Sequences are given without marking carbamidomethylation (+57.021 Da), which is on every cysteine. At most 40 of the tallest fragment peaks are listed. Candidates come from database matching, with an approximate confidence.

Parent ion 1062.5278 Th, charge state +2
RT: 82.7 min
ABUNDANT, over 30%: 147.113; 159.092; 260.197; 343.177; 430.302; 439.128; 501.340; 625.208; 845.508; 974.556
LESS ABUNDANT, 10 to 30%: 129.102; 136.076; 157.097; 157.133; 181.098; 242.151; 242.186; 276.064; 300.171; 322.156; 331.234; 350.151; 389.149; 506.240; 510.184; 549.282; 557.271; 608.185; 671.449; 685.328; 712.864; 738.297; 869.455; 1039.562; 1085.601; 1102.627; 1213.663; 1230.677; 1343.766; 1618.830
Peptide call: (carb)-LWYCDLQQESSGIAGILK
Confidence: near certain
Mods: carbamylation on the N-terminus | Molecular formula: C94H146N24O30S | Theoretical neutral mass: 2123.0357 Da | Matched intensity: 82% | Source protein: Prolyl endopeptidase (PREP, P48147) | Residues: 261-278 | Protein's organism: Homo sapiens | Neutral mass: 2123.041 Da | Order not shown by the fragments: C4-D5, G12-I13, G15-I16
Identified fragments: 129.10: a1; 136.08: Y immonium; 147.11: y1; 157.10: b1; 159.09: W immonium; 242.15: internal LQ; 242.19: y2-H2O; 260.20: y2; 276.06: internal CD; 322.16: internal WY-CO; 343.18: b2; 350.15: internal WY; 389.15: internal CDL; 430.30: y4; 439.13: internal YCD; 501.34: y5; 506.24: b3; 510.18: internal WYC; 625.21: internal WYCD; 671.45: y7; 845.51: y9; 974.56: y10; 1085.60: y11-NH3; 1102.63: y11; 1213.66: y12-NH3; 1230.68: y12; 1343.77: y13; 1618.83: y15

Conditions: Sample: Homo sapiens. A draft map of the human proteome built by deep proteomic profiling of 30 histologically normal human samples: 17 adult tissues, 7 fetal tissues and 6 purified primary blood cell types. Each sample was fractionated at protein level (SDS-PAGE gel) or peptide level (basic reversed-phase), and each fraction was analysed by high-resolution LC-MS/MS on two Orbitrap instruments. Sample conditions: clinical group: histologically normal; time: adult; material: monocytes; extract: basic reversed-phase peptide fractionation; method: basic reversed-phase fractionation, LTQ Orbitrap Elite; fraction: 03. Protease used: trypsin. Which fragmentation method? HCD.